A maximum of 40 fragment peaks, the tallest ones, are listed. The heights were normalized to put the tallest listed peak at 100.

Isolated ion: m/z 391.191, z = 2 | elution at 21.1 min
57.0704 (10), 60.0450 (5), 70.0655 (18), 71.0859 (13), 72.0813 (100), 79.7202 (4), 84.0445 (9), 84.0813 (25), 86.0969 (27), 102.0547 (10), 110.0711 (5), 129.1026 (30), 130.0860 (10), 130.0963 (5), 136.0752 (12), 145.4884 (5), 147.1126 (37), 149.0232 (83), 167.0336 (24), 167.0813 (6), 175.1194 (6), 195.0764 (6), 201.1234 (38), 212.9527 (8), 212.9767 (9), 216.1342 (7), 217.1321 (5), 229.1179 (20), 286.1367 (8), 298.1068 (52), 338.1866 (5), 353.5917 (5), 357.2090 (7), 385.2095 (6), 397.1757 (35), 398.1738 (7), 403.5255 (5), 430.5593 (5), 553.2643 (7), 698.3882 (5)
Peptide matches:
1. VEGVVC(+47.98)K - 0.90
Formula: C31H56N8O13S
Calculated monoisotopic mass: 780.3688 Da
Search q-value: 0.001
Protein match: Retinol-binding protein 1 (RBP1, P02694)
Residues: 122-128
Observed mass: 780.367 Da
Assignments:
immonium V: 72.0813
immonium E-18: 84.0445
immonium K-17: 84.0813
immonium E: 102.0547
y(1)-18: 129.1026
y(1)-17: 130.0860
y(1): 147.1126
a(2): 201.1234
b(2): 229.1179
b(3): 286.1367
y(2): 298.1068
b(4): 385.2095
y(3): 397.1757
y(5): 553.2643

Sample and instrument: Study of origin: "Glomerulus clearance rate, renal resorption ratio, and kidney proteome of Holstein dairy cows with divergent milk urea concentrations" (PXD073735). The sample was obtained from Bos taurus. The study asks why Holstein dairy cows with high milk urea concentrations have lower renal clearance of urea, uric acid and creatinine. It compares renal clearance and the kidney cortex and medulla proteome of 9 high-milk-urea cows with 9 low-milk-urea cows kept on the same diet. The sample: strain: German Holstein; material: kidney cortex and medulla; medium: total mixed ration, 15% crude protein. Peptides were produced with trypsin as the protease. MS instrument: Q Exactive HF.